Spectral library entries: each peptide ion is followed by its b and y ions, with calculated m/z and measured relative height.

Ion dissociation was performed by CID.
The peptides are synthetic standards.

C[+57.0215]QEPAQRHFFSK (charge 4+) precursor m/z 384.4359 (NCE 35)
```text
147.113[26] <y1>
191.110[6] <y3++>
222.452[3] <y5+++>
234.145[52] <y2>
264.644[156] <y4++>
274.485[3] <y6+++>
289.096[65] <b2>
317.172[12] <y7+++>
333.174[15] <y5++>
336.487[69] <b8+++>
340.851[27] <y8+++>
373.202[999] <y9+++>
381.213[1] <y3>
385.510[1] <b9+++>
416.216[32] <y10+++>
418.139[158] <b3>
434.533[14] <b10+++>
435.698[15] <b7++>
458.902[32] <y11+++>
463.544[116] <b11+++>
475.254[216] <y7++>
504.227[168] <b8++>
510.772[85] <y8++>
515.192[50] <b4>
528.282[59] <y4>
559.299[84] <y9++>
577.762[32] <b9++>
586.229[4] <b5>
623.820[7] <y10++>
651.296[7] <b10++>
665.341[3] <y5>
694.812[2] <b11++>
821.442[1] <y6>
870.389[2] <b7>
949.500[1] <y7>
```

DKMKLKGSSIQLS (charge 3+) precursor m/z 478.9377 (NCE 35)
```text
252.136[11] <b4++>
308.678[7] <b5++>
347.193[66] <y3>
372.725[34] <b6++>
375.170[22] <b3>
401.236[387] <b7++>
410.232[32] <y8++>
460.277[672] <y4>
466.774[142] <y9++>
488.268[18] <b9++>
503.265[31] <b4>
530.822[71] <y10++>
544.810[100] <b10++>
547.309[39] <y5>
596.342[108] <y11++>
608.840[804] <b11++>
616.349[56] <b5>
660.389[19] <y12++>
665.382[999] <b12++>
691.362[29] <y7>
744.444[19] <b6>
801.465[7] <b7>
819.457[11] <y8>
888.497[2] <b8>
932.541[1] <y9>
975.529[3] <b9>
1060.636[1] <y10>
1088.613[2] <b10>
1216.672[1] <b11>
```

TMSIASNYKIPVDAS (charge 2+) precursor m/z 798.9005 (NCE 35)
```text
233.095[5] <b2>
292.114[16] <y3>
320.127[13] <b3>
365.211[5] <y7++>
391.182[6] <y4>
433.212[7] <b4>
488.235[504] <y5>
498.745[7] <b9++>
504.249[17] <b5>
547.280[8] <y10++>
555.287[16] <b10++>
591.281[17] <b6>
601.319[86] <y6>
603.813[11] <b11++>
639.340[20] <y12++>
653.347[34] <b12++>
682.856[44] <y13++>
705.324[15] <b7>
710.861[176] <b13++>
729.414[102] <y7>
746.379[286] <b14++>
748.377[19] <y14++>
868.387[35] <b8>
892.477[74] <y8>
996.482[78] <b9>
1006.520[50] <y9>
1093.552[125] <y10>
1109.566[999] <b10>
1164.589[90] <y11>
1206.619[6] <b11>
1277.674[16] <y12>
1305.687[92] <b12>
1364.706[29] <y13>
1420.714[11] <b13>
1491.751[1] <b14>
```

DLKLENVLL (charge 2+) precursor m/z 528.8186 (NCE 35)
```text
229.118[26] <b2>
245.186[182] <y2>
300.174[1] <b5++>
344.254[34] <y3>
357.195[53] <b6++>
357.213[53] <b3>
406.729[240] <b7++>
458.297[86] <y4>
463.271[999] <b8++>
470.297[32] <b4>
471.305[12] <y8++>
587.340[16] <y5>
599.340[150] <b5>
700.424[48] <y6>
713.383[82] <b6>
812.451[755] <b7>
828.519[88] <y7>
925.535[283] <b8>
941.603[1] <y8>
```

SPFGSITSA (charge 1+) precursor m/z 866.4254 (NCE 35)
```text
278.135[24] <y3>
332.160[91] <b3>
389.182[198] <b4>
391.219[8] <y4>
476.214[254] <b5>
478.251[35] <y5>
535.272[99] <y6>
589.298[999] <b6>
682.341[228] <y7>
690.346[685] <b7>
777.378[640] <b8>
779.393[96] <y8>
```

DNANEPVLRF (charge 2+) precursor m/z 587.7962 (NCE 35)
```text
166.086[5] <y1>
230.077[123] <b2>
301.114[86] <b3>
316.200[17] <y5++>
322.187[567] <y2>
415.157[89] <b4>
435.271[202] <y3>
437.743[13] <y7++>
473.261[65] <y8++>
505.257[907] <b9++>
530.283[62] <y9++>
534.340[28] <y4>
544.200[481] <b5>
631.393[999] <y5>
641.253[9] <b6>
740.321[71] <b7>
760.435[256] <y6>
853.405[285] <b8>
874.478[300] <y7>
945.515[154] <y8>
1009.506[87] <b9>
1059.558[1] <y9>
```

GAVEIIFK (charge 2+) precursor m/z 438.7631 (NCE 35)
```text
129.066[41] <b2>
147.113[42] <y1>
228.134[126] <b3>
294.181[255] <y2>
325.200[2] <y5++>
357.177[74] <b4>
374.734[999] <y6++>
407.265[121] <y3>
410.252[19] <y7++>
470.261[93] <b5>
520.349[189] <y4>
583.345[215] <b6>
649.392[618] <y5>
730.413[140] <b7>
748.460[555] <y6>
819.497[1] <y7>
```

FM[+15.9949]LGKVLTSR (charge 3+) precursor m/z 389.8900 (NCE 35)
```text
175.119[15] <y1>
182.103[13] <y3++>
238.645[39] <y4++>
262.151[60] <y2>
288.179[43] <y5++>
295.111[134] <b2>
297.159[31] <b5++>
346.694[89] <b6++>
352.227[35] <y6++>
363.199[435] <y3>
380.737[239] <y7++>
403.236[92] <b7++>
408.195[51] <b3>
437.279[999] <y8++>
453.760[15] <b8++>
465.217[34] <b4>
476.283[201] <y4>
497.276[5] <b9++>
510.797[139] <y9++>
575.351[54] <y5>
593.312[73] <b5>
692.380[53] <b6>
703.446[1] <y6>
760.468[3] <y7>
805.464[6] <b7>
```

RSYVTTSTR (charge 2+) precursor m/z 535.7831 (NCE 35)
```text
175.119[509] <y1>
244.140[35] <b2>
253.640[24] <b4++>
276.167[106] <y2>
283.151[63] <y5++>
304.164[54] <b5++>
332.685[28] <y6++>
363.199[217] <y3>
398.203[32] <b7++>
407.204[66] <b3>
414.217[126] <y7++>
457.733[150] <y8++>
464.246[363] <y4>
506.272[284] <b4>
565.294[999] <y5>
607.320[80] <b5>
664.362[619] <y6>
708.367[61] <b6>
795.400[79] <b7>
827.426[353] <y7>
896.447[243] <b8>
914.458[807] <y8>
```